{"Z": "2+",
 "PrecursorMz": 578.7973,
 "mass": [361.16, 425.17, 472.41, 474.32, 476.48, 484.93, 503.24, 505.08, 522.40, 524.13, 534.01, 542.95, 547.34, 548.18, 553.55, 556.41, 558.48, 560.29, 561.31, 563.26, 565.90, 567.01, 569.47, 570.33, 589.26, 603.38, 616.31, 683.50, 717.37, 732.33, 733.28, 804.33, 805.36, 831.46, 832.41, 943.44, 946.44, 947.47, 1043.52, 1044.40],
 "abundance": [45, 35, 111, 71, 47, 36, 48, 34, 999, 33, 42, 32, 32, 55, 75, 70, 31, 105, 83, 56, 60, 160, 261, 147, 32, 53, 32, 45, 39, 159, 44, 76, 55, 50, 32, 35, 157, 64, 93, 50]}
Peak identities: 361.16 = y3, 425.17 = b4, 474.32 = y4, 522.40 = y9++, 603.38 = y5, 732.33 = y6, 733.28 = y6 M+1, 831.46 = y7, 832.41 = y7 M+1, 946.44 = y8, 947.47 = y8 M+1, 1043.52 = y9, 1044.40 = y9 M+1
Plausible peptides: {"IPDVEEIADR": "99%"}
PTMs: none | Elemental formula: C49H81N13O19 | Theoretical neutral mass: 1155.5772 Da | Mass error: +2.5 ppm | Matched intensity: 50% | Backbone bonds with an ion: 7 of 9 | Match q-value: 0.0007

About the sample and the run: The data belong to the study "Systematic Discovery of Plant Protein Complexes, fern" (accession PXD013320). Derived from Ceratopteris richardii. Sample conditions: run type: fraction series; material: frond extract; extract: native extract, size exclusion chromatography. Proteolysis was carried out with trypsin. Analysis was carried out on Orbitrap Fusion. Expect fragment mass errors of up to 0.5 m/z.